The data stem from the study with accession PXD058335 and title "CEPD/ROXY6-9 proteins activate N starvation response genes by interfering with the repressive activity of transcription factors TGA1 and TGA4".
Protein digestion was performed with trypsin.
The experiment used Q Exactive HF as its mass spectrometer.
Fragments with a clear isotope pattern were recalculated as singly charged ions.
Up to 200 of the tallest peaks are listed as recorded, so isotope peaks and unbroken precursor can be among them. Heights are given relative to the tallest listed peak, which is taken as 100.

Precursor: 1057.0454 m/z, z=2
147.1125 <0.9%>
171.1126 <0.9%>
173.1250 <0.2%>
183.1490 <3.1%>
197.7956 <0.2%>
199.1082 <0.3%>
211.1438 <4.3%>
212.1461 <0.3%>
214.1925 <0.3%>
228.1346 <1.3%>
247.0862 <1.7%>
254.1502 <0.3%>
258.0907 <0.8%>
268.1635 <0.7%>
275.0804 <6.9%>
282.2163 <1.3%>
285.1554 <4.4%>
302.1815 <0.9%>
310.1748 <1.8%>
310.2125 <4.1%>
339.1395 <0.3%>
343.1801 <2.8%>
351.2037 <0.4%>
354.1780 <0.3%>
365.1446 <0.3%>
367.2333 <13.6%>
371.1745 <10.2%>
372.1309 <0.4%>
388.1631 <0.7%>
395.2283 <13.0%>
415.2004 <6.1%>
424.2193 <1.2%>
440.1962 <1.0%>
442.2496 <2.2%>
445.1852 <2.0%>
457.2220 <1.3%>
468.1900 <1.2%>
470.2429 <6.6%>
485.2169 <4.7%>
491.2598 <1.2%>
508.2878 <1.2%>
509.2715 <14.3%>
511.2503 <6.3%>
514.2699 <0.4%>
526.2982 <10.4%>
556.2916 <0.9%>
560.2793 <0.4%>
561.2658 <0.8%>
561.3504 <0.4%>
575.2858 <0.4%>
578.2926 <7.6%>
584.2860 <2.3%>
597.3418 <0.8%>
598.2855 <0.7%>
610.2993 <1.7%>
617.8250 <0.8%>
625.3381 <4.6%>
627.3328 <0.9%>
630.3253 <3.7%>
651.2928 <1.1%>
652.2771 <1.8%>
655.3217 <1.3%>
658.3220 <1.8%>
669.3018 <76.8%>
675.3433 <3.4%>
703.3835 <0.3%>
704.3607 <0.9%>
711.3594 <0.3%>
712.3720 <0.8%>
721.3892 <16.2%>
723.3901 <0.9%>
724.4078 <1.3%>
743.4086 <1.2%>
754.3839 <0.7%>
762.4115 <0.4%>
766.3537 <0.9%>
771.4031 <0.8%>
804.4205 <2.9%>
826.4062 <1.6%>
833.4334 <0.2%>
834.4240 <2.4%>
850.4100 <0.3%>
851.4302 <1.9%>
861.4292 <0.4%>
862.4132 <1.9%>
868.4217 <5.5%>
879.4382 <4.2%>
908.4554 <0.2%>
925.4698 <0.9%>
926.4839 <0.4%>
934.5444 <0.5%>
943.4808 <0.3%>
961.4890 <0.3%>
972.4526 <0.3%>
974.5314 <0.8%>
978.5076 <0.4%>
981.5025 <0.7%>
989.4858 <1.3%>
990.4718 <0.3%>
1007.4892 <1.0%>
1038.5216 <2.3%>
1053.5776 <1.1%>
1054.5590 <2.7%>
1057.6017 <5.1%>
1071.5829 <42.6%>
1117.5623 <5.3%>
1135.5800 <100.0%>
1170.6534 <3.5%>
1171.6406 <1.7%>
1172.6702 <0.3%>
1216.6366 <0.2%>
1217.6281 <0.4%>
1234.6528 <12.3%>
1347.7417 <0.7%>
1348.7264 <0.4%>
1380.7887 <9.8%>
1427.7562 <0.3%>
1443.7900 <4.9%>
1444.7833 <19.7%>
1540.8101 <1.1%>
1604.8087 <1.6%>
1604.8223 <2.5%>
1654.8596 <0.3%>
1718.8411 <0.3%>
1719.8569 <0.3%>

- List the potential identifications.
  1. (pyro)-QIGINC(cam)PIVPGIM(ox)PISNYK, probability 99%

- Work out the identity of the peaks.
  [(147.1125, "y1+"), (171.1126, "int(IG)"), (183.1490, "int(PI-CO)"), (211.1438, "int(PI)"), (212.1461, "int(PI) 13C"), (228.1346, "int(IN)"), (247.0862, "int(NC(cam)-CO)"), (254.1502, "a3+"), (258.0907, "int(C(cam)P)"), (268.1635, "int(PGI)"), (275.0804, "int(NC(cam))"), (285.1554, "int(GIN)"), (310.1748, "y2+"), (310.2125, "int(PIV)"), (365.1446, "int(SNY)"), (367.2333, "a4+"), (371.1745, "int(C(cam)PI)"), (372.1309, "int(NC(cam)P)"), (388.1631, "int(INC(cam))"), (395.2283, "b4+"), (415.2004, "int(PGIM(ox))"), (424.2193, "y3+"), (445.1852, "int(GINC(cam))"), (470.2429, "int(C(cam)PIV)"), (485.2169, "int(INC(cam)P)"), (491.2598, "b5-H2O+"), (509.2715, "b5+"), (511.2503, "y4+"), (575.2858, "int(PISNY)"), (617.8250, "y11++"), (625.3381, "int(PGIM(ox)PI)"), (651.2928, "b6-H2O+"), (652.2771, "b6-NH3+"), (669.3018, "b6+"), (703.3835, "y6-H2O+"), (704.3607, "y6-NH3+"), (721.3892, "y6+"), (766.3537, "b7+"), (804.4205, "y7-CH4SO+"), (850.4100, "y7-H2O+"), (861.4292, "b8-H2O+"), (862.4132, "b8-NH3+"), (868.4217, "y7+"), (879.4382, "b8+"), (961.4890, "b9-NH3+"), (974.5314, "y9-CH4SO+"), (978.5076, "b9+"), (981.5025, "y8+"), (1038.5216, "y9+"), (1071.5829, "y10-CH4SO+"), (1117.5623, "y10-H2O+"), (1135.5800, "y10+"), (1170.6534, "y11-CH4SO+"), (1216.6366, "y11-H2O+"), (1217.6281, "y11-NH3+"), (1234.6528, "y11+"), (1347.7417, "y12+"), (1380.7887, "y13-CH4SO+"), (1427.7562, "y13-NH3+"), (1444.7833, "y13+"), (1540.8101, "y14-CH4SO+"), (1604.8223, "y14+"), (1654.8596, "y15-CH4SO+")]

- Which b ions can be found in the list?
  b4, b5, b6, b7, b8 and b9.